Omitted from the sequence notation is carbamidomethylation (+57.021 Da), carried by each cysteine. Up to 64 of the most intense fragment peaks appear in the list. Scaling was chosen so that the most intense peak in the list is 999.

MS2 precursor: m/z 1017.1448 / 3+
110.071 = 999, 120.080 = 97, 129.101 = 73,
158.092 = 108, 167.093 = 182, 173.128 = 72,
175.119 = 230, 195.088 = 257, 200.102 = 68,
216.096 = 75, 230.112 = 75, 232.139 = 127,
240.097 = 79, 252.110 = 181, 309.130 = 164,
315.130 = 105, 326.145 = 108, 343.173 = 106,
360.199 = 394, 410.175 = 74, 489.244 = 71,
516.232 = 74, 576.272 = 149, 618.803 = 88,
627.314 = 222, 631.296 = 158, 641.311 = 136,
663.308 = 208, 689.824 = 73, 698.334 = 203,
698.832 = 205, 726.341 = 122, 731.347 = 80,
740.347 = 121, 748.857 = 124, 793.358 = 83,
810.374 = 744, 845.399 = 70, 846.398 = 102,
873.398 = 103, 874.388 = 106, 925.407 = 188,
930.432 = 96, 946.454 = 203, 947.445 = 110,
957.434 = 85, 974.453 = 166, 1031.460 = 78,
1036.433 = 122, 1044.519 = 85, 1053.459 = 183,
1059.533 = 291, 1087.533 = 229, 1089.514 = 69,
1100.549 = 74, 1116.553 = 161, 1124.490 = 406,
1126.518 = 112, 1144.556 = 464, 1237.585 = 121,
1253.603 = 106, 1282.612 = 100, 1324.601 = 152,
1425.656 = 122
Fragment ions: 175.119 -> y1, 232.139 -> y2, 360.199 -> y3, 489.244 -> y4, 576.272 -> y5, 663.308 -> y6, 810.374 -> y7, 925.407 -> y8, 1053.459 -> y9, 1124.490 -> y10, 1237.585 -> y11, 1324.601 -> y12, 1425.656 -> y13, 631.296 -> b5, 873.398 -> b7, 974.453 -> b8, 1087.533 -> b9, 1144.556 -> b10, 641.311 -> b11^2, 698.334 -> b12^2, 748.857 -> b13^2, 158.092 -> y1-17, 343.173 -> y3-17, 793.358 -> y7-17, 1036.433 -> y9-17, 957.434 -> b8-17, 689.824 -> b12-17^2, 740.347 -> b13-17^2, 173.128 -> a2, 946.454 -> a8, 1059.533 -> a9, 1116.553 -> a10, 167.093 -> internal-GH-28, 195.088 -> internal-GH, 200.102 -> internal-AQ, 216.096 -> internal-NT, 230.112 -> internal-TQ, 252.110 -> internal-HN, 309.130 -> internal-GHN, 315.130 -> internal-AQD, 410.175 -> internal-GHNT, 110.071 -> imm H, 120.080 -> imm F, 698.832 -> b12^2 13C
Putative IDs: {"LSNCRQNTLGHNTQTSIAQDFSSEQGR": "99%"}
Matched intensity: 81% | Precursor neutral mass: 3048.413 Da

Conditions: Sample conditions: run type: standard. Which fragmentation method? HCD. The sample consists of synthetic peptides.